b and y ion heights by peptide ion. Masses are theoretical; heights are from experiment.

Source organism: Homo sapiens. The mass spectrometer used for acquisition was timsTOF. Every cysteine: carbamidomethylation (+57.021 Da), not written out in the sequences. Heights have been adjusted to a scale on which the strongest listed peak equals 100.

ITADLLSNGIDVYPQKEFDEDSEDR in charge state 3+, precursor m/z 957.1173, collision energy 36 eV
Ion at 215.139, int. 54.0 b2;
Ion at 401.203, int. 43.8 b4;
Ion at 506.221, int. 29.2 y4;
Ion at 514.287, int. 65.7 b5;
Ion at 621.247, int. 29.2 y5;
Ion at 627.371, int. 71.9 b6;
Ion at 635.265, int. 54.5 y10²⁺;
Ion at 699.294, int. 71.9 y11²⁺;
Ion at 714.403, int. 49.4 b7;
Ion at 747.821, int. 54.0 y12²⁺;
Ion at 750.290, int. 89.3 y6;
Ion at 828.446, int. 42.7 b8;
Ion at 829.352, int. 61.2 y13²⁺;
Ion at 864.962, int. 62.9 b16²⁺;
Ion at 865.317, int. 43.8 y7;
Ion at 878.887, int. 75.3 y14²⁺;
Ion at 885.468, int. 36.0 b9;
Ion at 929.483, int. 51.1 b17²⁺;
Ion at 936.400, int. 49.4 y15²⁺;
Ion at 992.942, int. 96.0 y16²⁺;
Ion at 998.552, int. 25.9 b10;
Ion at 1003.017, int. 45.5 b18²⁺;
Ion at 1012.385, int. 28.1 y8;
Ion at 1021.453, int. 47.2 y17²⁺;
Ion at 1060.531, int. 43.8 b19²⁺;
Ion at 1078.474, int. 32.6 y18²⁺;
Ion at 1113.579, int. 33.7 b11;
Ion at 1121.990, int. 66.3 y19²⁺;
Ion at 1141.428, int. 31.5 y9;
Ion at 1178.532, int. 61.2 y20²⁺;
Ion at 1212.647, int. 16.3 b12;
Ion at 1235.074, int. 51.1 y21²⁺;
Ion at 1292.588, int. 52.8 y22²⁺;
Ion at 1328.106, int. 100.0 y23²⁺;
Ion at 1375.710, int. 28.1 b13;
Ion at 1378.630, int. 34.8 y24²⁺;
Ion at 1472.763, int. 24.2 b14

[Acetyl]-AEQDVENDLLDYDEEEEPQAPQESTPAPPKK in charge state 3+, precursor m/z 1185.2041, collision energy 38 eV
Ion at 371.156, int. 29.5 b3;
Ion at 469.313, int. 28.2 y4;
Ion at 486.183, int. 48.6 b4;
Ion at 585.251, int. 21.4 b5;
Ion at 590.322, int. 44.6 y11²⁺;
Ion at 625.841, int. 63.2 y12²⁺;
Ion at 637.403, int. 25.5 y6;
Ion at 714.294, int. 23.2 b6;
Ion at 738.396, int. 100.0 y14²⁺;
Ion at 802.918, int. 25.5 y15²⁺;
Ion at 825.483, int. 40.0 y8;
Ion at 828.337, int. 44.6 b7;
Ion at 867.439, int. 54.5 y16²⁺;
Ion at 943.364, int. 48.6 b8;
Ion at 954.525, int. 25.9 y9;
Ion at 996.481, int. 40.9 y18²⁺;
Ion at 1053.995, int. 31.8 y19²⁺;
Ion at 1056.448, int. 31.4 b9;
Ion at 1135.527, int. 18.2 y20²⁺;
Ion at 1169.532, int. 32.3 b10;
Ion at 1179.637, int. 41.4 y11;
Ion at 1193.040, int. 29.1 y21²⁺;
Ion at 1249.582, int. 23.6 y22²⁺;
Ion at 1250.674, int. 19.1 y12;
Ion at 1284.559, int. 21.8 b11;
Ion at 1306.124, int. 32.3 y23²⁺;
Ion at 1363.638, int. 44.1 y24²⁺;
Ion at 1420.659, int. 34.5 y25²⁺;
Ion at 1447.622, int. 30.4 b12;
Ion at 1485.180, int. 15.0 y26²⁺;
Ion at 1534.715, int. 15.0 y27²⁺;
Ion at 1592.228, int. 20.9 y28²⁺

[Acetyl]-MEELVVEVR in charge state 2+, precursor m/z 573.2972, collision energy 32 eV
Ion at 274.187, int. 49.0 y2;
Ion at 303.101, int. 40.6 b2;
Ion at 403.230, int. 49.0 y3;
Ion at 432.144, int. 58.1 b3;
Ion at 502.298, int. 96.1 y4;
Ion at 545.228, int. 100.0 b4;
Ion at 601.367, int. 99.4 y5;
Ion at 644.296, int. 58.1 b5;
Ion at 714.451, int. 71.6 y6;
Ion at 843.493, int. 34.2 y7;
Ion at 972.536, int. 69.7 y8

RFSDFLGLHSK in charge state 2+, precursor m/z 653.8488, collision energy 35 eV
Ion at 371.204, int. 100.0 y3;
Ion at 506.236, int. 80.7 b4;
Ion at 541.309, int. 52.1 y5;
Ion at 653.304, int. 96.6 b5;
Ion at 654.393, int. 20.2 y6;
Ion at 766.388, int. 44.5 b6;
Ion at 801.462, int. 73.9 y7;
Ion at 823.410, int. 76.5 b7;
Ion at 936.494, int. 56.3 b8;
Ion at 1073.553, int. 48.7 b9;
Ion at 1150.589, int. 68.1 y10

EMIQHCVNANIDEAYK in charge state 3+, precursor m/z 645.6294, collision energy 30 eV
Ion at 261.090, int. 50.6 b2;
Ion at 310.176, int. 38.4 y2;
Ion at 381.213, int. 36.0 y3;
Ion at 426.709, int. 72.7 y7²⁺;
Ion at 462.227, int. 61.0 y8²⁺;
Ion at 506.721, int. 68.0 b8²⁺;
Ion at 510.256, int. 52.3 y4;
Ion at 519.249, int. 60.4 y9²⁺;
Ion at 542.239, int. 58.7 b9²⁺;
Ion at 599.261, int. 50.0 b10²⁺;
Ion at 625.283, int. 26.7 y5;
Ion at 639.292, int. 43.6 b5;
Ion at 648.798, int. 66.8 y11²⁺;
Ion at 717.328, int. 87.8 y12²⁺;
Ion at 738.367, int. 44.8 y6;
Ion at 781.357, int. 20.3 y13²⁺;
Ion at 799.323, int. 33.1 b6;
Ion at 837.899, int. 100.0 y14²⁺;
Ion at 852.410, int. 48.8 y7;
Ion at 894.888, int. 62.2 b15²⁺;
Ion at 898.391, int. 71.5 b7;
Ion at 903.419, int. 63.4 y15²⁺;
Ion at 923.447, int. 47.1 y8;
Ion at 1012.434, int. 33.1 b8;
Ion at 1037.490, int. 34.9 y9;
Ion at 1083.471, int. 51.2 b9;
Ion at 1136.558, int. 33.7 y10;
Ion at 1197.514, int. 14.5 b10;
Ion at 1296.589, int. 33.1 y11